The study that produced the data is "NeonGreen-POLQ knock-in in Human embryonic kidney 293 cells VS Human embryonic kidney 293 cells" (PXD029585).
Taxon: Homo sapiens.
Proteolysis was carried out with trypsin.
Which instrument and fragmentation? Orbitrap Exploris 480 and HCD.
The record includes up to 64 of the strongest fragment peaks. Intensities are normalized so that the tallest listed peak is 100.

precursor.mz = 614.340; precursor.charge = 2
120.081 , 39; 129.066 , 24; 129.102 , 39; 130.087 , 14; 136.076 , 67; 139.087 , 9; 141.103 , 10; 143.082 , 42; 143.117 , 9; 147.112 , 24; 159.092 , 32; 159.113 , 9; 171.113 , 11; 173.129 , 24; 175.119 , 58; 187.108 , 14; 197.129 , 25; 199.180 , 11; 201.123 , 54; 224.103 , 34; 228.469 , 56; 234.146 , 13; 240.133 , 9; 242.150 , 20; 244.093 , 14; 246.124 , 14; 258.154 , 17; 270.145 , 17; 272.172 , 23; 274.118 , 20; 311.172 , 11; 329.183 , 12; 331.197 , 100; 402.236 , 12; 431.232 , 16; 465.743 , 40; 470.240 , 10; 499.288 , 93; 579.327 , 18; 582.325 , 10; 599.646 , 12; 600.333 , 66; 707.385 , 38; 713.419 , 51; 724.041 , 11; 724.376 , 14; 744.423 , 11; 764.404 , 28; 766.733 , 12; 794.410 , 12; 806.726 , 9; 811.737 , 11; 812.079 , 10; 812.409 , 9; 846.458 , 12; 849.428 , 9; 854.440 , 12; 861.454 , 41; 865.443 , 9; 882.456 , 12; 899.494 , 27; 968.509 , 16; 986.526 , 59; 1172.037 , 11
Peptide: AAVSWLTPAPSK
How sure: 0.99
Elemental formula: C57H90N14O16 | Calculated monoisotopic mass: 1226.6659 Da | Bond coverage: 10 of 11 | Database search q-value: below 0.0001 | Observed mass: 1226.665 Da | Residues the ladder does not order: none
Matched peaks: 129.102 (y1-18), 130.087 (y1-17), 143.082 (b2), 147.112 (y1), 159.092 (imm(W)), 234.146 (y2), 242.150 (b3), 270.145 (int TPA), 311.172 (b4-18), 329.183 (b4), 331.197 (y3), 402.236 (y4), 499.288 (y5), 582.325 (y6-18), 600.333 (y6), 713.419 (y7), 899.494 (y8), 968.509 (y9-18), 986.526 (y9)